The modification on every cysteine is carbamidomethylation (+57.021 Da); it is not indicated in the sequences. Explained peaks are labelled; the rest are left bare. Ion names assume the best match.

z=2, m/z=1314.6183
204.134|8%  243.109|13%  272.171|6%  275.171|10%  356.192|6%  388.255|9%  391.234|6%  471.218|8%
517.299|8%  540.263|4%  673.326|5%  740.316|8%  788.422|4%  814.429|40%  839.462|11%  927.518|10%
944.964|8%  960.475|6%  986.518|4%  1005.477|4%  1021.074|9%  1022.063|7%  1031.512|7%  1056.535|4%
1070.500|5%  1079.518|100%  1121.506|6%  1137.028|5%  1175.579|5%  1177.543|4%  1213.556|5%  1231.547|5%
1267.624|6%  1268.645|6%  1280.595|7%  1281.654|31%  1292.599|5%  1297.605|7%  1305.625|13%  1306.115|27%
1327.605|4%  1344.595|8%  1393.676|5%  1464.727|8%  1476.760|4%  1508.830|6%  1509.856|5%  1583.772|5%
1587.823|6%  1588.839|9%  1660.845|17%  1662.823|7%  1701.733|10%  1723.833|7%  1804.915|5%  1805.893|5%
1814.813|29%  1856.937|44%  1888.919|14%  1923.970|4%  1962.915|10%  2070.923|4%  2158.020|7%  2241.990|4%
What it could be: none found

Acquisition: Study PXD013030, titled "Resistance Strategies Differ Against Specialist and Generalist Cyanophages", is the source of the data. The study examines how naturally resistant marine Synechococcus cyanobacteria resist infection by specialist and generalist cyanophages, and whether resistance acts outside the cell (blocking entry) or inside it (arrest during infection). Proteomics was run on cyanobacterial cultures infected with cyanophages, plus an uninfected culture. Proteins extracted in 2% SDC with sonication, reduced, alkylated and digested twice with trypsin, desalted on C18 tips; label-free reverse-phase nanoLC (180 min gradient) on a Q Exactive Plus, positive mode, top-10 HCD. Conditions of this sample: organism: Synechococcus; treatment: uninfected. Protein cleavage by trypsin. Ion dissociation was performed by HCD.